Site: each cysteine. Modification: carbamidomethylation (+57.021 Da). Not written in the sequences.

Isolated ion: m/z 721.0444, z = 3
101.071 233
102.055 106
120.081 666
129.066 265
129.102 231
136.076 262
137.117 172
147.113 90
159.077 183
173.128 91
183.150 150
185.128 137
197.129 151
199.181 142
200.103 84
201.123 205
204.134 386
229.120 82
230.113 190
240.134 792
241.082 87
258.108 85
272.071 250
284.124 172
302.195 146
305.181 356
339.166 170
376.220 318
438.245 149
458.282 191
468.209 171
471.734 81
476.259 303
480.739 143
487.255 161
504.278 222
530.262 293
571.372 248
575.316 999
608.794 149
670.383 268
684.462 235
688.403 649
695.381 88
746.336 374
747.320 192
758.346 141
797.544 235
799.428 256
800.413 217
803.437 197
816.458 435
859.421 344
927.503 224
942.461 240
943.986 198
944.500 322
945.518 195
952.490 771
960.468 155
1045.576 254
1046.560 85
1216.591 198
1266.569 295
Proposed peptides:
1) ASVPDGFLSELTQQLAQATGK [99%]
Molecular formula: C94H153N25O33 | Calculated monoisotopic mass: 2160.1063 Da | Precursor error: +2.4 ppm | Matched intensity: 55% | Protein: Macrophage migration inhibitory factor (MIF, P14174) | Position in protein: 13-33 | Taxon: Homo sapiens
Matched peaks:
101.071 233 Q immonium
102.055 106 E immonium
120.081 666 F immonium
129.066 265 unknown
129.102 231 y1-18
136.076 262 unknown
137.117 172 unknown
147.113 90 y1
159.077 183 b2
173.128 91 internal LS-28
183.150 150 unknown
185.128 137 internal LA
197.129 151 internal VP
199.181 142 unknown
200.103 84 internal AQ
201.123 205 internal LS
204.134 386 y2
229.120 82 unknown
230.113 190 internal TQ
240.134 792 b3-18
241.082 87 unknown
258.108 85 unknown
272.071 250 unknown
284.124 172 unknown
302.195 146 unknown
305.181 356 y3
339.166 170 unknown
376.220 318 y4
438.245 149 unknown
458.282 191 unknown
468.209 171 unknown
471.734 81 unknown
476.259 303 unknown
480.739 143 unknown
487.255 161 y5-17
504.278 222 y5
530.262 293 internal PDGFL
571.372 248 unknown
575.316 999 y6
608.794 149 unknown
670.383 268 y7-18
684.462 235 unknown
688.403 649 y7
695.381 88 unknown
746.336 374 unknown
747.320 192 unknown
758.346 141 unknown
797.544 235 unknown
799.428 256 y8-17
800.413 217 unknown
803.437 197 unknown
816.458 435 y8
859.421 344 unknown
927.503 224 unknown
942.461 240 unknown
943.986 198 y18-17^2
944.500 322 unknown
945.518 195 unknown
952.490 771 y18^2
960.468 155 unknown
1045.576 254 y10
1046.560 85 unknown
1216.591 198 unknown
1266.569 295 unknown

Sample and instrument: The sample was taken from Homo sapiens. Conditions of this sample: material: prostate tissue, FFPE radical prostatectomy; extract: whole cell protein extract, FASP digest; method: super-SILAC spike-in, SAX fractionation, Q Exactive. Proteolysis: trypsin. Fragmentation was done with HCD.